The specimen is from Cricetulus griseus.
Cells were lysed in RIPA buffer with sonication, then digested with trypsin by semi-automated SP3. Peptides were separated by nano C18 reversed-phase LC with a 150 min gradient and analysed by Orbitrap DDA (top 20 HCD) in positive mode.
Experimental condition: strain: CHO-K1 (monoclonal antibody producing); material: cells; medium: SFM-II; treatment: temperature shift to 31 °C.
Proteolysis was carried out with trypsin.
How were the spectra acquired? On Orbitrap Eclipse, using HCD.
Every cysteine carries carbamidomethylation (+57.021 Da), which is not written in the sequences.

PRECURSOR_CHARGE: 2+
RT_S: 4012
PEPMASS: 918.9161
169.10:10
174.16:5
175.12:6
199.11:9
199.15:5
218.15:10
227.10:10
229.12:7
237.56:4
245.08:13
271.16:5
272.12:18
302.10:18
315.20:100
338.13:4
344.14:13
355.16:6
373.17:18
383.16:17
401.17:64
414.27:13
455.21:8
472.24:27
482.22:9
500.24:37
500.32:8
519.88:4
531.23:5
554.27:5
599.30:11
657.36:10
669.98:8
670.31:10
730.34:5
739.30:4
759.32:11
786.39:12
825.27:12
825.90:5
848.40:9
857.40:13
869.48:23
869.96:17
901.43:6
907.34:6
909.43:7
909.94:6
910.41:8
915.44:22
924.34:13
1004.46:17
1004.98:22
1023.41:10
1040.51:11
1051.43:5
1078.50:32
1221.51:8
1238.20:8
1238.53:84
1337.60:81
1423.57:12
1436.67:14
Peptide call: VGDEVVCYEENEVPAK (0.99)
Mods: only the fixed ones; Elemental formula: C78H121N19O30S; Precursor error: -3.9 ppm; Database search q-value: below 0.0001; Neutral mass: 1835.818 Da; Order not shown by the fragments: V1-D3, N11-E12, A15-K16
Peaks accounted for:
  169.10 internal PA
  199.15 internal VV
  218.15 y2+
  229.12 internal EV
  245.08 internal DE
  272.12 b3+
  302.10 internal GDE
  315.20 y3+
  344.14 internal DEV
  373.17 a4+
  383.16 b4-H2O+
  401.17 b4+
  414.27 y4+
  472.24 a5+
  482.22 b5-H2O+
  500.24 b5+
  599.30 b6+
  657.36 y6+
  759.32 b7+
  786.39 y7+
  910.41 parent-NH3++
  915.44 y8+
  1051.43 b9+
  1078.50 y9+
  1221.51 y10-NH3+
  1238.53 y10+
  1337.60 y11+
  1423.57 b12+
  1436.67 y12+